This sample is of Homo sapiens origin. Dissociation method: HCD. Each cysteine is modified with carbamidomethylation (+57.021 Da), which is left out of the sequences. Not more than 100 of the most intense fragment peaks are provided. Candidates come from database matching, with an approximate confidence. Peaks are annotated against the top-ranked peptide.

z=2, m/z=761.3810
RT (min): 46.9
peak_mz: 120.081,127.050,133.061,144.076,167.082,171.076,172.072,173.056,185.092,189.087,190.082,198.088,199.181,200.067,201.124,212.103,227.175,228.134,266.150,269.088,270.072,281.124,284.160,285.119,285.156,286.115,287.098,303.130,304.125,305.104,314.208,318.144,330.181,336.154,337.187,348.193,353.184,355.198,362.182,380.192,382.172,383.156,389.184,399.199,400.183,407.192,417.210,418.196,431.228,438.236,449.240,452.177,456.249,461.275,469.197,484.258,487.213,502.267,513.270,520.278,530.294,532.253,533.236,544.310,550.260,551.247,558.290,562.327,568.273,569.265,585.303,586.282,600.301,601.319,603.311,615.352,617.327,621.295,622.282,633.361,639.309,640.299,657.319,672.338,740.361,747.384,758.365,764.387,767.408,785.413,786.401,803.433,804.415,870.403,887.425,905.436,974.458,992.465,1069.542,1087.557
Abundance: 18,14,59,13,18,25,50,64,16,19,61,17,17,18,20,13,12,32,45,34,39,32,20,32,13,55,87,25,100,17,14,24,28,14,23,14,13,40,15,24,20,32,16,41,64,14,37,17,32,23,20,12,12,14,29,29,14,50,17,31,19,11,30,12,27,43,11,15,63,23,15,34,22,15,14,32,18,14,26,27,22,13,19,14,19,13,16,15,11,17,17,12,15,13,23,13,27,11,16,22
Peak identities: 133.061 y1 +N, 190.082 y2 +G, 304.125 y3 +N, 417.210 y4 +I, 530.294 y5 +L, 617.327 y6 +S, 764.387 y7 +F, 189.087 b2 +ST, 303.130 b3 +N, 400.183 b4 +P, 487.213 b5 +S, 586.282 b6 +V, 657.319 b7 +A, 758.365 b8 +T, 905.436 b9 +F, 992.465 b10 +S, 172.072 y2-H2O, 173.056 y2-NH3, 286.115 y3-H2O, 287.098 y3-NH3, 399.199 y4-H2O, 513.270 y5-NH3, 600.301 y6-NH3, 171.076 b2-H2O, 285.119 b3-H2O, 382.172 b4-H2O, 383.156 b4-NH3, 568.273 b6-H2O, 639.309 b7-H2O, 640.299 b7-NH3, 740.361 b8-H2O, 887.425 b9-H2O, 974.458 b10-H2O, 558.290 a6, 167.082 int(PS-H2O), 185.092 int(PS), 199.181 int(LI-CO), 201.124 int(SL), 212.103 int(NP), 227.175 int(LI), 228.134 int(IN), 266.150 int(PSV-H2O), 284.160 int(PSV), 285.156 int(ING), 314.208 int(SLI), 318.144 int(TFS-H2O), 330.181 int(FSL-H2O), 336.154 int(TFS), 348.193 int(FSL), 355.198 int(PSVA), 407.192 int(ATFS), 449.240 int(TFSL), 461.275 int(FSLI), 603.311 int(PSVATF), 120.081 immonium F
Call: STNPSVATFSLINGN (confidence 0.99)
PTMs: none
Elemental formula: C65H104N18O24
Calculated mass: 1520.7471 Da
Share of listed intensity explained: 62%
Protein: Gastrin-releasing peptide receptor (GRPR, P30550)
Measured neutral mass: 1520.747 Da
Order not shown by the fragments: S1-T2